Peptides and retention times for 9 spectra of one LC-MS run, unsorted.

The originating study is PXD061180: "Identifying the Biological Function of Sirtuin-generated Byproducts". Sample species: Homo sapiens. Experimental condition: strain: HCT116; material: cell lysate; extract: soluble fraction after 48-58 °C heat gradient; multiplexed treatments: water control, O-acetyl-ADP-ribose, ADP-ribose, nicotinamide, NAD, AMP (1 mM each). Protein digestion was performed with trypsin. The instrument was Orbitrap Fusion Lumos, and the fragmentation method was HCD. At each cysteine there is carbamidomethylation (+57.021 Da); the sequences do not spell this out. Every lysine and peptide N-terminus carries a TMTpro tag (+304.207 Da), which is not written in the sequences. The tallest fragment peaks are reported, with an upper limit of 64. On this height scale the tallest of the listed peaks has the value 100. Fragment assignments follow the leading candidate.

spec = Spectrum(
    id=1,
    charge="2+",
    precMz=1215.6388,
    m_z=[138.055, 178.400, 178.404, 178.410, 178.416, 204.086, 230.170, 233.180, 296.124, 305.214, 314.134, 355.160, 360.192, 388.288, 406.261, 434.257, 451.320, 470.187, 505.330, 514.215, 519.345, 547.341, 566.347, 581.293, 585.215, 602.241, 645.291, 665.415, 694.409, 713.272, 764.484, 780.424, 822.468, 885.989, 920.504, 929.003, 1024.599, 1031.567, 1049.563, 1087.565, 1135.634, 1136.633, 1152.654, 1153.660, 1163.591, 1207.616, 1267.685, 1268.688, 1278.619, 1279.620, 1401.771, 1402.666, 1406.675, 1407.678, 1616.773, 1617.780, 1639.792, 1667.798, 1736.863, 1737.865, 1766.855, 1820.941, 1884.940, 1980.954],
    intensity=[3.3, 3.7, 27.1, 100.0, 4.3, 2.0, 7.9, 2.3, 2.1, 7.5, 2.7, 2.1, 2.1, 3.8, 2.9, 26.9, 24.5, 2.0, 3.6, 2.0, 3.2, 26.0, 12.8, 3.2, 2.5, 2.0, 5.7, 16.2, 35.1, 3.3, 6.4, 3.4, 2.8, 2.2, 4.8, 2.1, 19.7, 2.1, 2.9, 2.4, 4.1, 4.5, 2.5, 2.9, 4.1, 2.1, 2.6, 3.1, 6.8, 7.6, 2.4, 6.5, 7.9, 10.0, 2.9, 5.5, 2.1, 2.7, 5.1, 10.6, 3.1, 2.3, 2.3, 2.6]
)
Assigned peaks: y1 451.320, y2 566.347, y3 665.415, y4 764.484, y6 1024.599, y7 1152.654, y8 1267.685, y12 1736.863, b1 434.257, b2 547.341, b3 694.409, b5 920.504, b7 1163.591, b8 1278.619, b9 1406.675, y7-17 1135.634, a1 406.261, a2 519.345, int PEQ 355.160, int PYV 360.192, int PEQD 470.187, int PEQDD 585.215, int PEQDDQ 713.272, tag ion 305.214, y7-17+i 1136.633, y7+i 1153.660, y8+i 1268.688, b8+i 1279.620, b9+i 1407.678, y12+i 1737.865
Putative IDs: {"EIFPEQDDQPYVVDK": "high, 99%"}
Eluted at 56.9 min

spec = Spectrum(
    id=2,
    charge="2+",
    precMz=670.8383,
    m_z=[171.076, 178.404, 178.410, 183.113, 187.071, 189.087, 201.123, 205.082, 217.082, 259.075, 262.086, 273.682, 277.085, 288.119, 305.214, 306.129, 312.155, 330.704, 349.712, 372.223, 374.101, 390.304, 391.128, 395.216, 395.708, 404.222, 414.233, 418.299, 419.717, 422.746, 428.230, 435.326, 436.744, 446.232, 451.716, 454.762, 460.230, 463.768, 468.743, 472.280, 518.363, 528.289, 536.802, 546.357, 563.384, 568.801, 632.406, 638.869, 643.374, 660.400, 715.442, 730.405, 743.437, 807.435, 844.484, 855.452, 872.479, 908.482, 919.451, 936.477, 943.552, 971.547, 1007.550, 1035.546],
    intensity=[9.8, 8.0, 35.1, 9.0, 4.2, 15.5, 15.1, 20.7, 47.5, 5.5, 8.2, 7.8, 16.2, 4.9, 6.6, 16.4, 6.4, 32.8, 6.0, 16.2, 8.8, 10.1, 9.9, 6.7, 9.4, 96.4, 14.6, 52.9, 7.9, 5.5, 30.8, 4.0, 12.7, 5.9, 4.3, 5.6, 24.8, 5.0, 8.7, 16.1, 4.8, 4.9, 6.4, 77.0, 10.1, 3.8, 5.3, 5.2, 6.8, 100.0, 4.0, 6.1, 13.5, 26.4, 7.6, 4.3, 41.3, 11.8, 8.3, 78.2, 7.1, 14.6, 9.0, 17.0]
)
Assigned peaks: y2 205.082, y3 306.129, b1 418.299, b2 546.357, b3 660.400, b4 807.435, b5 936.477, b6 1035.546, y2-18 187.071, y3-18 288.119, b3-17 643.374, b4-64 743.437, b5-64 872.479, b5-17 919.451, b6-64 971.547, a1 390.304, a2 518.363, a3 632.406, a5 908.482, a6 1007.550, int NM(ox)E 391.128, tag ion 305.214
Putative IDs: {"LQNM(ox)EVTDA": "high, 99%"}
Eluted at 16.7 min

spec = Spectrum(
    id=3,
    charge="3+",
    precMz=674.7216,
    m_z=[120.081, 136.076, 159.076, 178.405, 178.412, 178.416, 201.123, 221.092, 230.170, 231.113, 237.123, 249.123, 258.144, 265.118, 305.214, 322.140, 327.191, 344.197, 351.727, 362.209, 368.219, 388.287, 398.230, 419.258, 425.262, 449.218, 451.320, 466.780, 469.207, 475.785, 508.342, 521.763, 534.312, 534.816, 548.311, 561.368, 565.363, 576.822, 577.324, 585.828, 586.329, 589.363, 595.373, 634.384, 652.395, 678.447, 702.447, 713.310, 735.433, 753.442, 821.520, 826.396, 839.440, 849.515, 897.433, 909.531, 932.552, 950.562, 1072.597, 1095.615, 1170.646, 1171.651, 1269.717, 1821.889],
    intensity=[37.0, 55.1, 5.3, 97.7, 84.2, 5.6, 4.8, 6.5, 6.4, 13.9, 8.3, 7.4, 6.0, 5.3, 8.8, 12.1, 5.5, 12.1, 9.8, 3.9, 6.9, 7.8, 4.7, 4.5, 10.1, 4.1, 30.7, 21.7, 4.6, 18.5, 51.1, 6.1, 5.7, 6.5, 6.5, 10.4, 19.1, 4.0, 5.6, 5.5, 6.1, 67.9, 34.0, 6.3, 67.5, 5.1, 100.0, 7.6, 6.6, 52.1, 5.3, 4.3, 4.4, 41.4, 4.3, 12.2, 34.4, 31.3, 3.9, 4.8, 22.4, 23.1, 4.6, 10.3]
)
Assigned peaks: y1 451.320, y2 508.342, y3 595.373, y4 652.395, y5 753.442, y7 909.531, y8 1072.597, b1 419.258, b3 589.363, b4 702.447, b5 849.515, b6 950.562, b8 1170.646, b9 1269.717, y4-18 634.384, y5-18 735.433, y5-18^2 368.219, b6-18 932.552, b7-18 1095.615, a3 561.368, a5 821.520, int TG 159.076, int VT 201.123, int YG 221.092, int FT-18 231.113, int TY-28 237.123, int FT 249.123, int GVT 258.144, int TY 265.118, int TYG 322.140, int LFT-18 344.197, int LFT 362.209, int FTYG 469.207, immonium F 120.081, immonium Y 136.076, tag ion 305.214, b8+i 1171.651
Putative IDs: {"NGLLFTYGVTGSGK": "high, 99%"}
Eluted at 66.0 min

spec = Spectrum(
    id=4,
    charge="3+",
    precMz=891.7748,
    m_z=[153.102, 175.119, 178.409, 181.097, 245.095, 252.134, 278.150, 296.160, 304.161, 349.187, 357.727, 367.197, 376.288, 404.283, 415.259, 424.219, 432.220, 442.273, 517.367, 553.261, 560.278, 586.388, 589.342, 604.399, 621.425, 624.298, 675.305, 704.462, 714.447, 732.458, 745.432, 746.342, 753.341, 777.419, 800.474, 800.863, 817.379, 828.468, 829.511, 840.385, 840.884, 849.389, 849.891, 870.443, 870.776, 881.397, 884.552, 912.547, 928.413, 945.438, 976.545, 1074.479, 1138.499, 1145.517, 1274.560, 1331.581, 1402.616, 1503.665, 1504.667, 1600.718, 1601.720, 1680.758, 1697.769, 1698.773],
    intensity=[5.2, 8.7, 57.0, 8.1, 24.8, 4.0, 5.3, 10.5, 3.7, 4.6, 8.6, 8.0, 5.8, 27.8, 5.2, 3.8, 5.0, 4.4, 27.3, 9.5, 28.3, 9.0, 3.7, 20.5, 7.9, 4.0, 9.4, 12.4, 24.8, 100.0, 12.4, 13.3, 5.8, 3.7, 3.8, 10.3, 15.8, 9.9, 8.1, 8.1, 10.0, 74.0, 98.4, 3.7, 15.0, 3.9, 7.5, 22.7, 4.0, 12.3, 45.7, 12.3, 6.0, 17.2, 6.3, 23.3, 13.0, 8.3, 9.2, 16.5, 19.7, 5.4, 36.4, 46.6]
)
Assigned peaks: y1 175.119, y2 304.161, y3 432.220, y4 560.278, y5 675.305, y6 746.342, y7 817.379, y8 945.438, y9 1074.479, y10 1145.517, y11 1274.560, y12 1331.581, y13 1402.616, y14 1503.665, y15 1600.718, y15^2 800.863, y16 1697.769, y16^2 849.389, b1 404.283, b2 517.367, b3 604.399, b4 732.458, b5 829.511, b6 976.545, y8-17 928.413, y16-17 1680.758, y16-18^2 840.385, y16-17^2 840.884, b3-18 586.388, b4-18 714.447, b6-64 912.547, a1 376.288, a4 704.462, prec-64^3 870.443, int PM(ox) 245.095, int PPT-18 278.150, int PPT 296.160, int PPTA 367.197, int PPTAG 424.219, int PPTAGE 553.261, y16^2+i 849.891, y14+i 1504.667, y15+i 1601.720, y16+i 1698.773
Putative IDs: {"VLSQPM(ox)PPTAGEAEQAADQQER": "high, 99%"}
Eluted at 24.9 min

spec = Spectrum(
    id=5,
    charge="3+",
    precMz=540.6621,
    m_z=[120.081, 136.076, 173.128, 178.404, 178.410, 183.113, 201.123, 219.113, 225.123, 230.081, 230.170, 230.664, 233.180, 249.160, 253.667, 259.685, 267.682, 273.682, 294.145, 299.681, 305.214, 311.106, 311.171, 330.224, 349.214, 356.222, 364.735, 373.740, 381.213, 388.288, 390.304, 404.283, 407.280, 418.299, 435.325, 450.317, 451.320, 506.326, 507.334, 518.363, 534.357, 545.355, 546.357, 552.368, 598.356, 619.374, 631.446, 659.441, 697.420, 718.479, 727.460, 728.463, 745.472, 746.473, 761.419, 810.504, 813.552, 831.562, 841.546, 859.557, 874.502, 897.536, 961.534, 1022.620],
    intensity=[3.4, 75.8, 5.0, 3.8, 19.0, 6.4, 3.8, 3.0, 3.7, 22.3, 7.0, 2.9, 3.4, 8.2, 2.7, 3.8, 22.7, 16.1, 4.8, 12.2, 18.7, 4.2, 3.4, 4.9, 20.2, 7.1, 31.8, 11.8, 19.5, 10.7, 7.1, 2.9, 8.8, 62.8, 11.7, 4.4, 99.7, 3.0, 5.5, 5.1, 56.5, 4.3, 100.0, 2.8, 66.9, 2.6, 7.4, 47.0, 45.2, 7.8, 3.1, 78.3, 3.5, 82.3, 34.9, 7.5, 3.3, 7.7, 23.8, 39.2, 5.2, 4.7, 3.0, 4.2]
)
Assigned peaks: y1 451.320, y2 598.356, y2^2 299.681, y3 761.419, y3^2 381.213, y4 874.502, y5 961.534, b1 418.299, b2 546.357, b3 659.441, b4 746.473, b5 859.557, b6 1022.620, y2-64 534.357, y2-64^2 267.682, y3-64 697.420, y3-64^2 349.214, y4-64 810.504, y5-64 897.536, b4-18 728.463, b5-18 841.546, a1 390.304, a2 518.363, a3 631.446, a4 718.479, a5 831.562, int LS-28 173.128, int LS-18 183.113, int LS 201.123, int YM(ox) 311.106, immonium Y 136.076, tag ion 305.214
Putative IDs: {"LQLSLYM(ox)K": "high, 99%"}
Eluted at 59.6 min

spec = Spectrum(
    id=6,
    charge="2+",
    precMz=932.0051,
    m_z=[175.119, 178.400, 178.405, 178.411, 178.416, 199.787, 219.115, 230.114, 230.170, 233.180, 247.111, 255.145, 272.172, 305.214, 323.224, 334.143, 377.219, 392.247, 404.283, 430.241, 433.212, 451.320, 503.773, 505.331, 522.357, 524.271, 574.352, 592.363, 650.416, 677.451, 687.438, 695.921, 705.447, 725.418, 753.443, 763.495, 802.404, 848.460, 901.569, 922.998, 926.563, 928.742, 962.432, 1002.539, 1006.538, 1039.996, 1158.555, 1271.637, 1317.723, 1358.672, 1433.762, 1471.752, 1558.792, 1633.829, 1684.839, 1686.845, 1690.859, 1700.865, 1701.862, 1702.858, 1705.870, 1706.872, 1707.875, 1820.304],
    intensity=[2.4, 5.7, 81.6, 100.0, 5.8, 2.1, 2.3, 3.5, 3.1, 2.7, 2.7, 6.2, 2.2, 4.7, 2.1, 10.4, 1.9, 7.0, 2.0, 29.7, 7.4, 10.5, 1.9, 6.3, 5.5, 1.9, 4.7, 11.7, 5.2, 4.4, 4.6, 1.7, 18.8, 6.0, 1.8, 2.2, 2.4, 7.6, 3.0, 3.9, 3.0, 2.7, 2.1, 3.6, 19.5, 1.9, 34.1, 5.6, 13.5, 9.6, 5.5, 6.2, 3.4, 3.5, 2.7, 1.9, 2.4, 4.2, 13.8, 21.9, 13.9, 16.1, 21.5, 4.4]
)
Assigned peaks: y1 175.119, y2 272.172, y4 430.241, y8 802.404, y9 962.432, y11 1158.555, y12 1271.637, y13 1358.672, y14 1471.752, b1 392.247, b2 505.331, b3 592.363, b4 705.447, b6 901.569, b11 1433.762, y2-17 255.145, b3-18 574.352, b4-18 687.438, a4 677.451, prec-18^2 922.998, tag ion 305.214
Putative IDs: {"SLSLPVCSVADSAPR": "high, 99%"}
Eluted at 52.7 min

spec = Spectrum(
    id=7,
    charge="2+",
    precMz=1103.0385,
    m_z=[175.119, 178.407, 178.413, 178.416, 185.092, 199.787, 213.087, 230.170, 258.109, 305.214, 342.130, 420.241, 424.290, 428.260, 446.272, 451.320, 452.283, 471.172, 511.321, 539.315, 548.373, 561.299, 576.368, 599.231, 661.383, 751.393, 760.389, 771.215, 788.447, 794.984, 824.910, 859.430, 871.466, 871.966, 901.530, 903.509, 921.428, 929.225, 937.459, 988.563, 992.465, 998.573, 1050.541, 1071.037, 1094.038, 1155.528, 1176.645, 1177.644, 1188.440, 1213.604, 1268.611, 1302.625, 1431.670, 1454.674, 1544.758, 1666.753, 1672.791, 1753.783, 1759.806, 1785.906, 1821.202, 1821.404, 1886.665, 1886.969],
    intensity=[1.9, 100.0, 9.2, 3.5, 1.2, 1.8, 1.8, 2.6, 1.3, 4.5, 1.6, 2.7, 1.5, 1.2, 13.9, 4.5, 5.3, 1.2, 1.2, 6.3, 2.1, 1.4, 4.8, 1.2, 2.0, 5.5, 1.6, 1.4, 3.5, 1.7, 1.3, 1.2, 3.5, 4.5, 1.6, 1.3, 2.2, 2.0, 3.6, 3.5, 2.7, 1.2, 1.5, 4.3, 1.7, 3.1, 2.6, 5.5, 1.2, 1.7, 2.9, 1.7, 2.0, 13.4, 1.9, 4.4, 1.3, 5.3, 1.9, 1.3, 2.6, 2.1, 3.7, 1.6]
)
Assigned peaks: y1 175.119, y4 446.272, y5 561.299, y9 921.428, y10 992.465, y11 1155.528, y12 1268.611, y14 1454.674, y16 1666.753, y17 1753.783, b1 452.283, b2 539.315, b4 751.393, b6 937.459, b7 1050.541, b8 1213.604, b14 1759.806, y4-18 428.260, a1 424.290, a2 511.321, prec-18^2 1094.038, tag ion 305.214
Putative IDs: {"FSPDGELYASGSEDGTLR": "high, 99%"}
Eluted at 46.8 min

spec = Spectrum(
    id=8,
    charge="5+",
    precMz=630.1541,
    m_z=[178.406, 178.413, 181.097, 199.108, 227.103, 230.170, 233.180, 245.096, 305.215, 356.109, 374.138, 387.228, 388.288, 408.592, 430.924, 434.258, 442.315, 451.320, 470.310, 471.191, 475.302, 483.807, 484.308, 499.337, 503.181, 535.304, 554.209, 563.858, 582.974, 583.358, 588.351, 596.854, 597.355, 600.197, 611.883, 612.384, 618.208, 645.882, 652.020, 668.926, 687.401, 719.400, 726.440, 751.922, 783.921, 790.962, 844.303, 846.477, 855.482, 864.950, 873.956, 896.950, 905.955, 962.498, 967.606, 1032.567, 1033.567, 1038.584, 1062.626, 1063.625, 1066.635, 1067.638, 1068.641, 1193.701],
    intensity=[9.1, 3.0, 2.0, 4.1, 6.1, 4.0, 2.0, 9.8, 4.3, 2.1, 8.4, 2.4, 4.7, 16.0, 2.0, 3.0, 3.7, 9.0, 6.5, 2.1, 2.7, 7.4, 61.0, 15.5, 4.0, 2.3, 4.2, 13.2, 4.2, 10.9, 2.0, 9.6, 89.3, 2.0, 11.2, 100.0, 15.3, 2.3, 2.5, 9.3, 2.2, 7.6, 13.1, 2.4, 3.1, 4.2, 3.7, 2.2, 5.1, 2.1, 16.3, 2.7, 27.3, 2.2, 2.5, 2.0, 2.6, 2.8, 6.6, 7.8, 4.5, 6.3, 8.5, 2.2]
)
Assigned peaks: y1 451.320, y2^2 442.315, y3^2 499.337, y4^2 563.858, y5^2 612.384, y5^3 408.592, y6^2 668.926, y7^2 726.440, y8^2 790.962, y9^2 855.482, y11^3 652.020, b1 434.258, b2 535.304, b3 967.606, b3^2 484.308, b5 1193.701, b5^2 597.355, b6^2 645.882, b7^2 719.400, b8^2 783.921, b10^2 905.955, b11^2 962.498, y9-18^2 846.477, b3-18^2 475.302, b5-18^2 588.351, b10-18^2 896.950, int PE-28 199.108, int PE 227.103, int PM(ox) 245.096, int EPM(ox) 374.138, int PEPM(ox) 471.191, int EPM(ox)E 503.181, int PM(ox)EED 618.208, tag ion 305.215
Putative IDs: {"ETKPEPM(ox)EEDLPENKK": "high, 99%"}
Eluted at 17.8 min

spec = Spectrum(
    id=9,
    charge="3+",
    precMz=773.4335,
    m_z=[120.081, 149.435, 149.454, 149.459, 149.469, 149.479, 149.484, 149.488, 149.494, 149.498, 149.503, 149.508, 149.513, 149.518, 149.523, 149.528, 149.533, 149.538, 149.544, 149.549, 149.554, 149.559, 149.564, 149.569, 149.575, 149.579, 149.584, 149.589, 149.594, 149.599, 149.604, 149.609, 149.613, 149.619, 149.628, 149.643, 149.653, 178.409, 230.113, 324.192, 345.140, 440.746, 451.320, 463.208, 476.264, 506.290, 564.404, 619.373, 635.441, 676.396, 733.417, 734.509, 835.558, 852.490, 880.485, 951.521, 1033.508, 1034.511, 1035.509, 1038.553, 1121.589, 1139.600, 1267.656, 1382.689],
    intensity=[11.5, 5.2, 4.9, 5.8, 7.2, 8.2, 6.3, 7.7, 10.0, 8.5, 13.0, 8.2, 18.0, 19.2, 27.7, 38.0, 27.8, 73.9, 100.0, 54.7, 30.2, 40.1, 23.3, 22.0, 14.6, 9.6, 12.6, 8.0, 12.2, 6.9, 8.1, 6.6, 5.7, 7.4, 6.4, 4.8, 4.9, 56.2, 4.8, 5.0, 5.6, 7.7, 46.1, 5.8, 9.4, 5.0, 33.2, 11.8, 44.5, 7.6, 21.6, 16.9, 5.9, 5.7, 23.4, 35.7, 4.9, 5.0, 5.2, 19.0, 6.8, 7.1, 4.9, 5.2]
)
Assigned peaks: y1 451.320, y2 564.404, y3 635.441, y4 734.509, y5 835.558, b2 506.290, b3 619.373, b4 676.396, b5 733.417, b6 880.485, b7 951.521, b8 1038.553, b9 1139.600, b10 1267.656, b11 1382.689, b9-18 1121.589, a6 852.490, int TQD 345.140, immonium F 120.081
Putative IDs: {"NSLGGFASTQDTTVALK": "high, 99%"}
Eluted at 54.7 min